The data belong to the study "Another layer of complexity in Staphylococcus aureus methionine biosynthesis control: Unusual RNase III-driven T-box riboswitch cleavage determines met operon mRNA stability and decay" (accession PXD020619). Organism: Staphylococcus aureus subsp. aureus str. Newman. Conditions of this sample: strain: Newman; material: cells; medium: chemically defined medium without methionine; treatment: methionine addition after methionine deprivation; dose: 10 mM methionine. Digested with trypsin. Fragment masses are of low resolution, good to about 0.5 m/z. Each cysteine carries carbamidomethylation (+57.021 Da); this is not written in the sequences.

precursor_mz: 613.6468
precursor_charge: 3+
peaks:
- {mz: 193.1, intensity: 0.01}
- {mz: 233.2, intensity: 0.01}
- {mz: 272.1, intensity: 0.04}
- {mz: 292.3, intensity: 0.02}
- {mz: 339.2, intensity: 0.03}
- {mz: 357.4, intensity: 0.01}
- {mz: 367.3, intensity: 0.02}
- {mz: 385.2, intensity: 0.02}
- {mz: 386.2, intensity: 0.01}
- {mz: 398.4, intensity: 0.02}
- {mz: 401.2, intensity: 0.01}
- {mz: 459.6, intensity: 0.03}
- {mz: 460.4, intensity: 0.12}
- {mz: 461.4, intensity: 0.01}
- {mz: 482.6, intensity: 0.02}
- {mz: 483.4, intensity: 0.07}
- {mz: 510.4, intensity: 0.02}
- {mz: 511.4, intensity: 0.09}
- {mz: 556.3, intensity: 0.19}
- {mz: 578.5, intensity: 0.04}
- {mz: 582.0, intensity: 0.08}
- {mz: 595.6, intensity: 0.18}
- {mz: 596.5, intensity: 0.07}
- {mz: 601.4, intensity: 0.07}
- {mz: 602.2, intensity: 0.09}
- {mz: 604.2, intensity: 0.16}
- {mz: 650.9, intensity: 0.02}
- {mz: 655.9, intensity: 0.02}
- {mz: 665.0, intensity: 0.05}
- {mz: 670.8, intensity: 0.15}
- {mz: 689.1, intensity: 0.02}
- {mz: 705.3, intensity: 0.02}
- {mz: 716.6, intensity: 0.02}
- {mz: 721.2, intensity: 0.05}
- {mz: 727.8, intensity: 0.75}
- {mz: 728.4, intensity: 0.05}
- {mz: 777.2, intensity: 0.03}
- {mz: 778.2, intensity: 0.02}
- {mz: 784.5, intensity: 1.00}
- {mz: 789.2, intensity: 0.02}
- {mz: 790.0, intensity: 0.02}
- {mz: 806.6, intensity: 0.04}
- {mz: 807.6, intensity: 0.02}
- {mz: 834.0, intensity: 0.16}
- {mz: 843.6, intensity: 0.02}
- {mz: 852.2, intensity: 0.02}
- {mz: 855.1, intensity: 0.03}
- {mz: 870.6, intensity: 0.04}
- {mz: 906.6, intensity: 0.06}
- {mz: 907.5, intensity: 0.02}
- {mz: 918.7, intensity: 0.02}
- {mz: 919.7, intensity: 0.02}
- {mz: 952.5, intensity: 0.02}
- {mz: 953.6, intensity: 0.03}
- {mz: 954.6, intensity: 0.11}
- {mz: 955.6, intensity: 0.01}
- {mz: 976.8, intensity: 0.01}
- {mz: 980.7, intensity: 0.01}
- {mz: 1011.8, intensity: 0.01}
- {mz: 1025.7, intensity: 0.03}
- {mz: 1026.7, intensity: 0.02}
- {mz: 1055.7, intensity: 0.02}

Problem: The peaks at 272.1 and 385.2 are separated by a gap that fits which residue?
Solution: The gap amounts to 113.1; the matching residue is leucine or isoleucine (L/I) at residue mass 113.1.

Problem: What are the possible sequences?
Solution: GDVINYNGK[+8.0142]DMILNEK[+8.0142] [0.99]

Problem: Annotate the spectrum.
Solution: 272.1 -> b3, 385.2 -> b4, 398.4 -> y3, 511.4 -> y4, 665.0 -> b12^2+, 670.8 -> y11^2+, 727.8 -> y12^2+, 784.5 -> y13^2+, 834.0 -> y14^2+ or b15-H2O^2+, 870.6 -> y7, 952.5 -> b9-NH3

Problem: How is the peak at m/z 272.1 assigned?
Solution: Ion b3 is the peak at m/z 272.1: the first 3 residues (GDV), charge 1+.

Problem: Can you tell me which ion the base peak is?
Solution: The m/z 784.5 peak is y13^2+, meaning the last 13 residues (INYNGKDMILNEK), charge 2+.